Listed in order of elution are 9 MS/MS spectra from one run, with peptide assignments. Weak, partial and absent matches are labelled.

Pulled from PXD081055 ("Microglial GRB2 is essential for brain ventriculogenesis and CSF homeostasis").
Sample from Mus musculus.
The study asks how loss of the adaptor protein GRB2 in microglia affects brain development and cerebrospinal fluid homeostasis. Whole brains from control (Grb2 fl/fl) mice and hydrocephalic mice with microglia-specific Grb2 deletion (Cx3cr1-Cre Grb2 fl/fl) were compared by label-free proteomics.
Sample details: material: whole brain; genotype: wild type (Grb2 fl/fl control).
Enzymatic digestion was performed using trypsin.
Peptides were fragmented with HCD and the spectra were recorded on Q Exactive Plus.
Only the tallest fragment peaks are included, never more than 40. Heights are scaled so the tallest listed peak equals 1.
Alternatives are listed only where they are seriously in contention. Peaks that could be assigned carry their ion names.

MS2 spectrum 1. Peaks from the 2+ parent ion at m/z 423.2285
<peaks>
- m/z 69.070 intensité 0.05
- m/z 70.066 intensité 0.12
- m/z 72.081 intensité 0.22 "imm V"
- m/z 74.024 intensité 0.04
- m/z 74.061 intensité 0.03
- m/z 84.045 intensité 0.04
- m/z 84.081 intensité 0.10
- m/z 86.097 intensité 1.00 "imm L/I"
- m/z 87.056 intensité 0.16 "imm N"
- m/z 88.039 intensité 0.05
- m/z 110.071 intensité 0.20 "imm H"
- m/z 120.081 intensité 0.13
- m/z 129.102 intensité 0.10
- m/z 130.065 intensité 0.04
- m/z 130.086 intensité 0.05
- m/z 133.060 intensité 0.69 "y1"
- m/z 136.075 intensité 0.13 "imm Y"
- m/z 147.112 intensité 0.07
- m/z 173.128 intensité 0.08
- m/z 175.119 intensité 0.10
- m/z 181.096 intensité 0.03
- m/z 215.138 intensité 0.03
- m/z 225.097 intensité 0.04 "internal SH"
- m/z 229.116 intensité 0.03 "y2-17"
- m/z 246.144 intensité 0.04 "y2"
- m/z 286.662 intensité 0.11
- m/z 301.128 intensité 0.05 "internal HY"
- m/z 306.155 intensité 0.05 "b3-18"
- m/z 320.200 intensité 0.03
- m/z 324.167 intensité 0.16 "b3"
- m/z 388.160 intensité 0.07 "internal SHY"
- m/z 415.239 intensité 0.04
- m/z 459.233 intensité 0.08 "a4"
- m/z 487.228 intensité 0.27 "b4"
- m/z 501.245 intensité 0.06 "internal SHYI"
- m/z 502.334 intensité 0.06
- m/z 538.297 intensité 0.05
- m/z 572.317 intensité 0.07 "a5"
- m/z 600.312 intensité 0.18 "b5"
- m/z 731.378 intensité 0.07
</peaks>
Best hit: VSHYIIN - highly likely, 95%
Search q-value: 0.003 | Order taken from the database: V1-H3

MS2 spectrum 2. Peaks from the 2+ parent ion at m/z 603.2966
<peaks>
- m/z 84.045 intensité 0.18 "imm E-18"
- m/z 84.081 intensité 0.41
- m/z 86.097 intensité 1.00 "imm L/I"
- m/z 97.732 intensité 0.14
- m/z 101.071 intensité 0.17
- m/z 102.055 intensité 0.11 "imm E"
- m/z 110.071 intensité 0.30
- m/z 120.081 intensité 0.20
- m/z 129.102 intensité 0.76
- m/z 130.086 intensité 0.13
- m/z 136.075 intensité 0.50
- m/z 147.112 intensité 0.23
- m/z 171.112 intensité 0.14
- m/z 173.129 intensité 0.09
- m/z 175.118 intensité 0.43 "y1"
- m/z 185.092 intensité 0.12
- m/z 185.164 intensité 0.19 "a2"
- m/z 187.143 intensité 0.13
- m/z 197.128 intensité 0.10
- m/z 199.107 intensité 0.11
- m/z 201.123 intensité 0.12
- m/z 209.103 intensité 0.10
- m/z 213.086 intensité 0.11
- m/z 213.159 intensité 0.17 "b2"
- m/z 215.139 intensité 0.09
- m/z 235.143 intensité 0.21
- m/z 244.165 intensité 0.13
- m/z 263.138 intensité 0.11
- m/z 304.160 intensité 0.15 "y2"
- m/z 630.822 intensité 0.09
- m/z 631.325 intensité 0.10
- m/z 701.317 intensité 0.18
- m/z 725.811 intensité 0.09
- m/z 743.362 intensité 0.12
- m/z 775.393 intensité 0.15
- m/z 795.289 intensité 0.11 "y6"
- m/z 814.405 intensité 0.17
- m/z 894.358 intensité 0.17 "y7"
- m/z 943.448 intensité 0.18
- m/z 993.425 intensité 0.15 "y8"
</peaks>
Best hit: LVVVDC[Carbamidomethyl]ESER - almost certain, 99%
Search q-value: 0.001 | Order taken from the database: L1-V2, D5-S8

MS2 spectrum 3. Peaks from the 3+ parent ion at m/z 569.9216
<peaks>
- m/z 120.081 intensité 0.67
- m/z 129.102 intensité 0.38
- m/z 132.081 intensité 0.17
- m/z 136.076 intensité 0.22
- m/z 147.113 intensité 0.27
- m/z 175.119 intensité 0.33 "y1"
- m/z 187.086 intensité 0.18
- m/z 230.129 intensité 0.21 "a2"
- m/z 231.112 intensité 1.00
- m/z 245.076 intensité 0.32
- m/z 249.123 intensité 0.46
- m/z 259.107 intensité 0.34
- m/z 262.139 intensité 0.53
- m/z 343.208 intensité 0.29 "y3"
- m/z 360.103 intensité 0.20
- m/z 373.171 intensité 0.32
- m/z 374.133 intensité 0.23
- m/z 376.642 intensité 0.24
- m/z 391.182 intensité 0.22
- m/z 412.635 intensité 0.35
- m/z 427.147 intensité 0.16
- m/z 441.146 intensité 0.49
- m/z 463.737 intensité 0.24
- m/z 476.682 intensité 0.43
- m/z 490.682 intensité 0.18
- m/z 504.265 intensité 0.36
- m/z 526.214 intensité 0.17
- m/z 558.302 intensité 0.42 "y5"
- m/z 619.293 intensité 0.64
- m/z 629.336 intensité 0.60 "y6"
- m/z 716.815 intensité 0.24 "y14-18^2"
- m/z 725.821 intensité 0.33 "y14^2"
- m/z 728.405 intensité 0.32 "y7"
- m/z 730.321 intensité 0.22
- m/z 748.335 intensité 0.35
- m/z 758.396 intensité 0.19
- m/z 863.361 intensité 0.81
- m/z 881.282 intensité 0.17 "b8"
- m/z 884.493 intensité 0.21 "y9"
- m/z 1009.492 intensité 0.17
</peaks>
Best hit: AWGNNQDGVVASQPAR with a calcium ion in place of two protons (+37.947 Da) (unlocalised) - highly likely, 90%

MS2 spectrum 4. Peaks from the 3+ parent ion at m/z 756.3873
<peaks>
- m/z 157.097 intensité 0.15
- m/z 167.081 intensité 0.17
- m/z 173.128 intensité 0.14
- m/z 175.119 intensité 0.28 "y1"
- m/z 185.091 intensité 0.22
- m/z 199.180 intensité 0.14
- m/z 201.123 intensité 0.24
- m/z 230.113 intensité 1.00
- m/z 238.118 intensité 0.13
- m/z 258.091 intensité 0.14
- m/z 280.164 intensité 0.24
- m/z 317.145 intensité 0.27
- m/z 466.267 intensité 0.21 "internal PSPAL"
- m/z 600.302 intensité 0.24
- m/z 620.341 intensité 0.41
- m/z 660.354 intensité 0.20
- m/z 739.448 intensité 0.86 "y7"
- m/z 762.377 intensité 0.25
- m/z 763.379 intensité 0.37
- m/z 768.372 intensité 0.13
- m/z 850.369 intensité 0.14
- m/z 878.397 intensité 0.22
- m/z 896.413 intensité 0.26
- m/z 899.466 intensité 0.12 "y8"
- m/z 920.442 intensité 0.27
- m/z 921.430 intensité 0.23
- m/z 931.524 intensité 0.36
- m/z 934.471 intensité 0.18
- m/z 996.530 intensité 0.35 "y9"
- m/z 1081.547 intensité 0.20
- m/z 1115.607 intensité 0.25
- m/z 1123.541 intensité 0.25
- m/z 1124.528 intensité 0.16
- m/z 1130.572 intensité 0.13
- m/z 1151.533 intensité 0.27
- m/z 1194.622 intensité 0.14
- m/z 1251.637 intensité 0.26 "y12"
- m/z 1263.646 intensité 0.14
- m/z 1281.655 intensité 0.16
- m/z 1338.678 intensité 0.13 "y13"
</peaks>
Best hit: SAQGALYVHSPASPC[Carbamidomethyl]PSPALVR as its M+2 isotope - highly likely, 90%
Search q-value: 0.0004 | Order taken from the database: S1-H9, P11-S13, P16-V21

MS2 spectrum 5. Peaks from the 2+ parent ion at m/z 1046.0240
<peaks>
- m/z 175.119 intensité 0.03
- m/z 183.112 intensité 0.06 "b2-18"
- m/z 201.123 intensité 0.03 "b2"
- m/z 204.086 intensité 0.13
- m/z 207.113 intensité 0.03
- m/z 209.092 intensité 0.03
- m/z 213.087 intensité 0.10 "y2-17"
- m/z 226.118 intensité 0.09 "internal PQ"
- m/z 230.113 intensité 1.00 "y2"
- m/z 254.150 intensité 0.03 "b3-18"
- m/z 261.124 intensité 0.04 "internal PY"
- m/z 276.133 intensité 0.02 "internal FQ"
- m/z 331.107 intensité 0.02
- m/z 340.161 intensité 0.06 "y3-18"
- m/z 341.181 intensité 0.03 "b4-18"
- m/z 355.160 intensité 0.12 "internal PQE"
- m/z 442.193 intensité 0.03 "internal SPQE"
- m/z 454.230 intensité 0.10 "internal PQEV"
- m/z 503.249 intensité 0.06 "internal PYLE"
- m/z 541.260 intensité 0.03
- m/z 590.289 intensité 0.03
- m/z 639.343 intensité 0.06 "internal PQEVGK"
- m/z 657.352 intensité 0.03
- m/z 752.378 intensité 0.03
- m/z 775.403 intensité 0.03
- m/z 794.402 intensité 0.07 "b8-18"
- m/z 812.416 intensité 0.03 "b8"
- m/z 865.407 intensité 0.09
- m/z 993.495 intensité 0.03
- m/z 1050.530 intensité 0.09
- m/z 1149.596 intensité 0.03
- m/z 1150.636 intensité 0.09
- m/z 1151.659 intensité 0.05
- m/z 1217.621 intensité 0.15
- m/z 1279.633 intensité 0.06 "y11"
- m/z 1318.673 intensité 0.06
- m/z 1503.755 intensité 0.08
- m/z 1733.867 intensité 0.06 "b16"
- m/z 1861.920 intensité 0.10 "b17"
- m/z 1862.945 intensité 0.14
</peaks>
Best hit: LSASPQEVGKPYLESFQPN - about even, 60%

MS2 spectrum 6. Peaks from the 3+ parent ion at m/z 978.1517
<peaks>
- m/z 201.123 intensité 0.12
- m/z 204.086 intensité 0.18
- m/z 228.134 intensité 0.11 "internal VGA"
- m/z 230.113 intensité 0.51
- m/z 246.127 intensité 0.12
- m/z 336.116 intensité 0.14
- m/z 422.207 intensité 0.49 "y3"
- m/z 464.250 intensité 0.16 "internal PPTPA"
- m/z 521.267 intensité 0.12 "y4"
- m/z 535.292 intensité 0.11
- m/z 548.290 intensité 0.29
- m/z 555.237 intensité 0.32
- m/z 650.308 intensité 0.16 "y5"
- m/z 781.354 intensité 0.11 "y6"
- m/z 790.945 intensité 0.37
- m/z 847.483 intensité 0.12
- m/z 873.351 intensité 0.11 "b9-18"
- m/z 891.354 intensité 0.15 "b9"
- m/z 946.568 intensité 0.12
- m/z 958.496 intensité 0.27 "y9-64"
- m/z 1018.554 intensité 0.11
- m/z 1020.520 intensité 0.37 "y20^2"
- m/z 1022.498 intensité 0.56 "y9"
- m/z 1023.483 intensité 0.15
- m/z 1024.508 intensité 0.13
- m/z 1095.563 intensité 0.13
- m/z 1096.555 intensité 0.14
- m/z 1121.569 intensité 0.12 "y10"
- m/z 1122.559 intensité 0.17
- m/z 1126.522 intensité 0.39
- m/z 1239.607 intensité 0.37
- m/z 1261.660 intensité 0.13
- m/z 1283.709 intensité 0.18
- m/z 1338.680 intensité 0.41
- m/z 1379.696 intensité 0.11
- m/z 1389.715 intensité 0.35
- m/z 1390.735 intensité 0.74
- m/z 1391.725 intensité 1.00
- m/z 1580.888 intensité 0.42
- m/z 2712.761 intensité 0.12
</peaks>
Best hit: SVSDGQESTPPTPAPTSGIVGALMEVM[Oxidation]QK as its M+2 isotope - highly likely, 90%
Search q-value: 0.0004 | Order taken from the database: S1-T9, P10-I19, G21-L23, M27-K29

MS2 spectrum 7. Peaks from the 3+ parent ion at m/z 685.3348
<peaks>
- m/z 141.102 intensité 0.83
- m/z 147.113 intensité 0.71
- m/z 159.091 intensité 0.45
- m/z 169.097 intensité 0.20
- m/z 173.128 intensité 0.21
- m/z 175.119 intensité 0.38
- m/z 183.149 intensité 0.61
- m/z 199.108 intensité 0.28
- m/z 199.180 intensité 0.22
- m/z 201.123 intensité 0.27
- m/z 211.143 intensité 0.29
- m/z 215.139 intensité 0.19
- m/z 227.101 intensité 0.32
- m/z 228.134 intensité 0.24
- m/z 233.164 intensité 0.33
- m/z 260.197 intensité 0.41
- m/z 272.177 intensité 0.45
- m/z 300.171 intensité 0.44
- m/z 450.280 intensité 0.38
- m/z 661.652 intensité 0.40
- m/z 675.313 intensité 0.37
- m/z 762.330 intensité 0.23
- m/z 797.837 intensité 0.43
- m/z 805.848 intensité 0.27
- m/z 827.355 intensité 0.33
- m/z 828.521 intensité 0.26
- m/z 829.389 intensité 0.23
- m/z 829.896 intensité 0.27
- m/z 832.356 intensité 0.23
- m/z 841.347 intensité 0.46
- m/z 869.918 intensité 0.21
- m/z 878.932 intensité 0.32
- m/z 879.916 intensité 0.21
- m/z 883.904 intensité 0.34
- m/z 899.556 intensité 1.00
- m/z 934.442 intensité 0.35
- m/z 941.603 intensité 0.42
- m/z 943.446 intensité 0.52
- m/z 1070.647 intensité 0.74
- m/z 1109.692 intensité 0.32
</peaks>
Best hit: unassigned

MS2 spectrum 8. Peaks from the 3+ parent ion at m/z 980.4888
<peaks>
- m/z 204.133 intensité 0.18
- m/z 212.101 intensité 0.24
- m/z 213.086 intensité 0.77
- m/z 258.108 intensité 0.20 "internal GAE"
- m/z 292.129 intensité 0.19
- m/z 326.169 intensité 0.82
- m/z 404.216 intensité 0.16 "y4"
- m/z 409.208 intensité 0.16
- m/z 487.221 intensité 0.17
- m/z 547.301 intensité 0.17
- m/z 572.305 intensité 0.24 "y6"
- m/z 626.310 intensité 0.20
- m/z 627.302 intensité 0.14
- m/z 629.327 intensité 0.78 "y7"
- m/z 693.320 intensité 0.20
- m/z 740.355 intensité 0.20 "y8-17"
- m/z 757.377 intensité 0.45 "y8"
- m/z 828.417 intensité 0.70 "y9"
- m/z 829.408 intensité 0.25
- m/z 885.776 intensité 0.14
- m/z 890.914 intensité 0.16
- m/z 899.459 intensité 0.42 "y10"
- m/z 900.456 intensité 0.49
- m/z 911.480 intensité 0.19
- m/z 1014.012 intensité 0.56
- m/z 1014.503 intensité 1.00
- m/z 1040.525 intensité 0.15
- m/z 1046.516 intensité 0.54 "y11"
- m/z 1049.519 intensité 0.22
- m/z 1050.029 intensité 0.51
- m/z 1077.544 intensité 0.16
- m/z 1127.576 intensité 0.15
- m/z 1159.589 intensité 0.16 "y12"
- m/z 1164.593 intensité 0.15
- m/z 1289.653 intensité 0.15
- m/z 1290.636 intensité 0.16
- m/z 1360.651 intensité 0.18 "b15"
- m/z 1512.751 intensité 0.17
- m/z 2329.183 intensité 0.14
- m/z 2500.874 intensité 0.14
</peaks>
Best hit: GGN[Deamidated]GFVGGLC[Carbamidomethyl]QVAAAYQELFAAQGPAGAEK - about even, 55%; else GGNGFVGGLC[Carbamidomethyl]QVAAAYQELFAAQGPAGAEK as its M+1 isotope - less likely, 30%
Deamidation and a 13C precursor both add about 1 Da.

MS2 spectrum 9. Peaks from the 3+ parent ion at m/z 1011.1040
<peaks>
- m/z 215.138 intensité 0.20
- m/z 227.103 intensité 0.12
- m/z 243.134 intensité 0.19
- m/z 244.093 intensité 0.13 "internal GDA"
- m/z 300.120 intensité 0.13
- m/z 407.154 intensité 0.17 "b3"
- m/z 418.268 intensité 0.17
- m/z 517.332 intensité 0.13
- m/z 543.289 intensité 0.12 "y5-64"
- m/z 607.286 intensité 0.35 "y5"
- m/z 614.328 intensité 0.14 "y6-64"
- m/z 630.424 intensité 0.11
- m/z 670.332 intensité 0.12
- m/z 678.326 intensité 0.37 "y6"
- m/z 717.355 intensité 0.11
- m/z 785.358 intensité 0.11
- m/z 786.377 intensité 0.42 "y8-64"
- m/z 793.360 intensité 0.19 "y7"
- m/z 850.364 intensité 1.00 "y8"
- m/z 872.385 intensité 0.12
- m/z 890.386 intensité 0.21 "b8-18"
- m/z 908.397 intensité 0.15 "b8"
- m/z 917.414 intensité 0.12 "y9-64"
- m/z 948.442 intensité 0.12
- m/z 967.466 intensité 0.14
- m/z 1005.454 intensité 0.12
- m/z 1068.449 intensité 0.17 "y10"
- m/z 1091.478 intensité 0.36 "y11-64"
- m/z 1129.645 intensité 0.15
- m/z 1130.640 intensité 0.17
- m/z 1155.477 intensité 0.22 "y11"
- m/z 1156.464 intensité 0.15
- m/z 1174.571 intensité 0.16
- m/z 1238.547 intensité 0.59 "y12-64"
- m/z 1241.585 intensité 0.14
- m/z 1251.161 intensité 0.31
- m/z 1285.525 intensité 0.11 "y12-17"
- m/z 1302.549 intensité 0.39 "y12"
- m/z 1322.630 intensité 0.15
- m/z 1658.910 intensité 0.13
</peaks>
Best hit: YDQATDTIMC[Carbamidomethyl]VTESIFSSMGDAGEM[Oxidation]VR as its M+1 isotope - highly likely, 90%
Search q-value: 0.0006 | Order taken from the database: Y1-Q3, A4-I8, M9-I15, S18-M19, G23-R27